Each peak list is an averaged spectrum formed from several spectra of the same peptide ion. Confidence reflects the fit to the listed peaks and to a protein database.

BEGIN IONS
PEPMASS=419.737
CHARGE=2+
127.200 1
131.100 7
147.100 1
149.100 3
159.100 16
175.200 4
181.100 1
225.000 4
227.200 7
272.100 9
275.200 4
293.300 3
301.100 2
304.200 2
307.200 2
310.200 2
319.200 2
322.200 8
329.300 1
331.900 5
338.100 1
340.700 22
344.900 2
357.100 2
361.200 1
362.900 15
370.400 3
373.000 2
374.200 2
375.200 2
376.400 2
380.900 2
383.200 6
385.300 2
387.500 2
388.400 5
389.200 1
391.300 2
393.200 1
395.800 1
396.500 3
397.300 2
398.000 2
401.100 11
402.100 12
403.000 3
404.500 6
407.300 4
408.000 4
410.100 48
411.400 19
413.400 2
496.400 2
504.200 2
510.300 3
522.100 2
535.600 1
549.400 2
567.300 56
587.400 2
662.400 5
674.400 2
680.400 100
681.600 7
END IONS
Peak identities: {"510.300": "y(4)", "567.300": "y(5) +G", "680.400": "y(6) +I", "340.700": "y(6)^2+", "662.400": "y(6)-H2O"}
Possible sequences:
#1 SAIGTVYK (confidence 90%)
Modifications: none
Elemental formula: C38H63N9O12
Calculated mass: 837.4596 Da
Explained intensity: 40%
Protein match: U3 small nucleolar RNA-associated protein 10 (utp10, O60179)
Residues: 1378-1385
Organism: Schizosaccharomyces pombe

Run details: The sample derives from Schizosaccharomyces pombe. Fragmentation | CID.